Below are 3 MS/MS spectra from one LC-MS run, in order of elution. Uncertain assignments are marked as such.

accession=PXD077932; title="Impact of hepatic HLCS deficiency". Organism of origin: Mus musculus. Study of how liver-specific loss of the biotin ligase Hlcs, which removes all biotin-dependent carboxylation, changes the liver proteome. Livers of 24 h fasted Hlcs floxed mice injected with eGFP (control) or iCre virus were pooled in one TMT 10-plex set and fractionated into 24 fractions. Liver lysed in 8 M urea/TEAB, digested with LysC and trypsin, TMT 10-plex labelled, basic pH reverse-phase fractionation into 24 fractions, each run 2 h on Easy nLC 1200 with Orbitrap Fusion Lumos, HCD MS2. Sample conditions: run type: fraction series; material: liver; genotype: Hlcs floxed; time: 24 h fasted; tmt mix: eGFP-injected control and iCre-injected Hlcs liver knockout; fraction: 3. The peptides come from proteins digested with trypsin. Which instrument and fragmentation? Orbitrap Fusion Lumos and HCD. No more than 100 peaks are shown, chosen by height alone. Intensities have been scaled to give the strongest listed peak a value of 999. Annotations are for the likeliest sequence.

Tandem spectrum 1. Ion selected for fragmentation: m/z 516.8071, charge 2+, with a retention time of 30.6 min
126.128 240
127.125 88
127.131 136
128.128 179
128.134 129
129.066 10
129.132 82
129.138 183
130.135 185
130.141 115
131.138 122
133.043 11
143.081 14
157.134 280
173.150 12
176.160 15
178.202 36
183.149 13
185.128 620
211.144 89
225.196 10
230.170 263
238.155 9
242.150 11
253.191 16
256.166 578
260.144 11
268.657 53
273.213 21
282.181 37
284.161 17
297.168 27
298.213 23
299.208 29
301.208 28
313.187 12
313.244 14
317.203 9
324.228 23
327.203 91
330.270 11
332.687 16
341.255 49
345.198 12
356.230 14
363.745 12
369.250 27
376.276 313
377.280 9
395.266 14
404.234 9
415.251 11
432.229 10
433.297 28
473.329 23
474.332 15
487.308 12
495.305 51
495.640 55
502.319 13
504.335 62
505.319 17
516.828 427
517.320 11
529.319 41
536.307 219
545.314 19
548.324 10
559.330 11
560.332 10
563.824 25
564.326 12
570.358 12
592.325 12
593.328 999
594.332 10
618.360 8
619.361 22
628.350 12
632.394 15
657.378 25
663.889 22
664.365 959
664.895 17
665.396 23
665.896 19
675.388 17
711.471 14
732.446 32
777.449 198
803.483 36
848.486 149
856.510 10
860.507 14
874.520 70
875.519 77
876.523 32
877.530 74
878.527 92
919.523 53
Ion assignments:
y1 +K(+229.16): 376.276
y2 +C(+57.02): 536.307
y3 +G: 593.328
y4 +A: 664.365
y4(2+): 332.687
y5 +L: 777.449
y6 +A: 848.486
y7 +A: 919.523
b2 +IA: 185.128
b3 +A: 256.166
b4 +L: 369.250
b3-H2O: 238.155
a2: 157.134
a4: 341.255
int. AG: 129.066
int. AA: 143.081
int. LAG: 242.150
int. ALAG: 313.187
int. AALA: 327.203
imm C(cam): 133.043
cleaved tag: 230.170
reporter: 126.128
reporter: 127.125
reporter: 127.131
reporter: 128.128
reporter: 128.134
reporter: 129.132
reporter: 129.138
reporter: 130.135
reporter: 130.141
reporter: 131.138
y1 iso1: 377.280
y3 iso1: 594.332
Call: IAALAGC(+57.02)K(+229.16) [confident]
Chemical formula: C42[13C]4H82N11[15N]O12S
Species: Mus musculus
Stretches of unproven order: none

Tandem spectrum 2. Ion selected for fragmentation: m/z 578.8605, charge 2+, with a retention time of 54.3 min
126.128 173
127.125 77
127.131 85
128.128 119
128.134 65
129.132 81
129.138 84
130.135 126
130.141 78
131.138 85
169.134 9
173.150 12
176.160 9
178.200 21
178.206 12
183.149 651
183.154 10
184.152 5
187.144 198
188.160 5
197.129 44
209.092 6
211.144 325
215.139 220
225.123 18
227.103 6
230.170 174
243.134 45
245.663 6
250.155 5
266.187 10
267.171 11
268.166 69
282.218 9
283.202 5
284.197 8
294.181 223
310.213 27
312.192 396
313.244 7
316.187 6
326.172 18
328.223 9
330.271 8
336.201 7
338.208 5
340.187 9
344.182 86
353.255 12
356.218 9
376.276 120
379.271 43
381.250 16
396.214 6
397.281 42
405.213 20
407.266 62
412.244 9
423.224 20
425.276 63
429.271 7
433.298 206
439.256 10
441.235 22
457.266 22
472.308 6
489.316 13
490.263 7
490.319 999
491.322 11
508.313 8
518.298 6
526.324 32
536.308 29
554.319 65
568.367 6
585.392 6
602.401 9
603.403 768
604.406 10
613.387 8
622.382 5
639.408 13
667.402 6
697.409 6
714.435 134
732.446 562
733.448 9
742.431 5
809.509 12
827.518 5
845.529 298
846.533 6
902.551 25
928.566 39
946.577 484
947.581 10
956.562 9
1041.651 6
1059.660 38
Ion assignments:
y1 +K(+229.16): 376.276
y2 +N: 490.319
b2 +LE: 243.134
b3 +I: 356.218
b6 +IPT: 667.402
y2-H2O: 472.308
y4-NH3(2+): 336.201
b2-H2O: 225.123
b3-H2O: 338.208
a2: 215.139
a3: 328.223
a6: 639.408
int. IPT-H2O: 294.181
int. IPT: 312.192
int. IIPT: 425.276
cleaved tag: 230.170
reporter: 126.128
reporter: 127.125
reporter: 127.131
reporter: 128.128
reporter: 128.134
reporter: 129.132
reporter: 129.138
reporter: 130.135
reporter: 130.141
reporter: 131.138
y2 iso1: 491.322
Call: LEIIPTNK(+229.16) [unlikely]

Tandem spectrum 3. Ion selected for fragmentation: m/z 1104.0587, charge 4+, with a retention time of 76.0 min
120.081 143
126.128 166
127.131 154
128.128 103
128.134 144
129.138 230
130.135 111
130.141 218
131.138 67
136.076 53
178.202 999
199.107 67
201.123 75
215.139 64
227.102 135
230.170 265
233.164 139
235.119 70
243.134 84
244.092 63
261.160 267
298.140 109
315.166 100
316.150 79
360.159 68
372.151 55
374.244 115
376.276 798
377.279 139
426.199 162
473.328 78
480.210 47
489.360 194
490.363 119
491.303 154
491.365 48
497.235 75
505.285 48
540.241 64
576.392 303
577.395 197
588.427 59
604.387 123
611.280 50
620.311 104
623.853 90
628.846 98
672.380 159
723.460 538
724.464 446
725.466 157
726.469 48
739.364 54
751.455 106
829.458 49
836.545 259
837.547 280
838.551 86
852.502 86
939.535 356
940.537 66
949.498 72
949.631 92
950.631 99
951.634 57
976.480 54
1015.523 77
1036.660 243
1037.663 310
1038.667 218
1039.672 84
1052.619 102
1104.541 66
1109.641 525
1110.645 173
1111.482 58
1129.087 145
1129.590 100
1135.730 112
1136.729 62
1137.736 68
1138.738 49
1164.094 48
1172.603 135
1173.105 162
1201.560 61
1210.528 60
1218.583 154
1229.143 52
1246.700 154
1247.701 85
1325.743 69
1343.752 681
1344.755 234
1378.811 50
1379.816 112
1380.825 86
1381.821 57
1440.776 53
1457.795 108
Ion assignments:
y1 +K(+229.16): 376.276
y2 +D: 491.303
y3 +I: 604.387
y4 +F: 751.455
y5 +T: 852.502
y6 +S: 939.535
y7 +I: 1052.619
y8 +G: 1109.641
y9 +H: 1246.700
y9(2+): 623.853
y10 +P: 1343.752
y10(2+): 672.380
y11 +N: 1457.795
y13(2+) +SL: 829.458
y16(2+) +DQE: 1015.523
y19(2+) +GGL: 1129.087
y20(2+) +S: 1172.603
y21(2+) +I: 1229.143
b2 +IF: 261.160
b3 +L: 374.244
b4 +M: 505.285
b5 +D: 620.311
b8 +LNE: 976.480
b10 +QN: 1218.583
y10-H2O: 1325.743
y11-NH3: 1440.776
y15-NH3(2+): 949.498
y20-NH3(2+): 1164.094
b10-NH3: 1201.560
a2: 233.164
int. PE-CO: 199.107
int. IS: 201.123
int. LE-CO: 215.139
int. PE: 227.102
int. PH: 235.119
int. LE: 243.134
int. NE: 244.092
int. PEA: 298.140
int. SLN: 315.166
int. LMD: 360.159
int. NEQ: 372.151
int. PEAQ: 426.199
int. PEAQA: 497.235
imm F: 120.081
cleaved tag: 230.170
reporter: 126.128
reporter: 127.131
reporter: 128.128
reporter: 128.134
reporter: 129.138
reporter: 130.135
reporter: 130.141
reporter: 131.138
y1 iso1: 377.279
y6 iso1: 940.537
y8 iso1: 1110.645
y19(2+) iso1: 1129.590
y20(2+) iso1: 1173.105
y9 iso1: 1247.701
y10 iso1: 1344.755
Call: IFLMDLNEQNPEAQALEISGGLDQESLNPHGISTFIDK(+229.16) [confident]
Chemical formula: C191[13C]4H307N48[15N]O65S
Species: Mus musculus
Stretches of unproven order: I1-F2, L6-E8, Q9-N10, P11-E17, G20-L22, D23-E25, S26-L27